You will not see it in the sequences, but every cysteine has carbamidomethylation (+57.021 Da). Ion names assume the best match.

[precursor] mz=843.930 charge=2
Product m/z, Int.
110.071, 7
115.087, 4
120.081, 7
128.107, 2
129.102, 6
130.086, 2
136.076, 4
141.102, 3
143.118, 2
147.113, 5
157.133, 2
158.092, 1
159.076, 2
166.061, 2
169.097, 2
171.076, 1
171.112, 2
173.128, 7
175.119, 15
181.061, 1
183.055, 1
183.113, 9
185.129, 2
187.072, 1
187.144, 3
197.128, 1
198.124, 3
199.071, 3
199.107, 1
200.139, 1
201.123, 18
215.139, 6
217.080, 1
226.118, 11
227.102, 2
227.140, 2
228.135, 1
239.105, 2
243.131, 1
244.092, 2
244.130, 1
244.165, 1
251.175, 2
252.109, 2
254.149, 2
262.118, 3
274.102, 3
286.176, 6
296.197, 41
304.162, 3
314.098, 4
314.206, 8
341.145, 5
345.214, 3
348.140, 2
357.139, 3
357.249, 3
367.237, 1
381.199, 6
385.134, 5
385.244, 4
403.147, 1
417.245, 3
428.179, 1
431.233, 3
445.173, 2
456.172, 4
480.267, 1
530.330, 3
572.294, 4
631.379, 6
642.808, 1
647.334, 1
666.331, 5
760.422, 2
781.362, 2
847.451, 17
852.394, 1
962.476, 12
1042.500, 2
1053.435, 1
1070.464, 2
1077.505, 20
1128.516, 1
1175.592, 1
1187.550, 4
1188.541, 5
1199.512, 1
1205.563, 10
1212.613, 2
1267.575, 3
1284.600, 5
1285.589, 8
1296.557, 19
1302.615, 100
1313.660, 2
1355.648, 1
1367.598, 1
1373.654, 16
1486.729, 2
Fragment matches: 141.102: internal AP-CO, 157.133: internal IA-CO, 158.092: y1-NH3, 169.097: internal AP, 173.128: a2, 175.119: y1, 183.113: b2-H2O, 185.129: internal IA, 187.144: internal TI-CO, 197.128: internal TI-H2O, 198.124: internal PQ-CO, 199.071: internal SE-H2O, 201.123: b2, 215.139: internal TI, 217.080: internal SE, 226.118: internal PQ, 244.092: internal QD, 286.176: internal TIA, 296.197: b3-H2O, 304.162: y2, 314.206: b3, 341.145: internal PQD, 357.249: a4, 367.237: b4-H2O, 385.244: b4, 417.245: y3, 456.172: internal PQDD, 530.330: y4, 631.379: y5, 642.808: y11-H2O++, 760.422: y6, 847.451: y7, 962.476: y8, 1077.505: y9, 1187.550: y10-H2O, 1188.541: y10-NH3, 1205.563: y10, 1284.600: y11-H2O, 1285.589: y11-NH3, 1302.615: y11, 1355.648: y12-H2O, 1373.654: y12, 1486.729: y13
Assignment: VTIAPQDDSETLLER (confidence 0.99)
Molecular formula: C71H119N19O28; Explained intensity: 72%; Bonds covered: 13 of 14; Observed mass: 1685.845 Da; Order not shown by the fragments: V1-T2

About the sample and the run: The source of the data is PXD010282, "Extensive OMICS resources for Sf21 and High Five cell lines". Species in the dataset: Spodoptera frugiperda and Trichoplusia ni. Digestion was done with trypsin. Note that fragments of known charge are reported as if singly charged.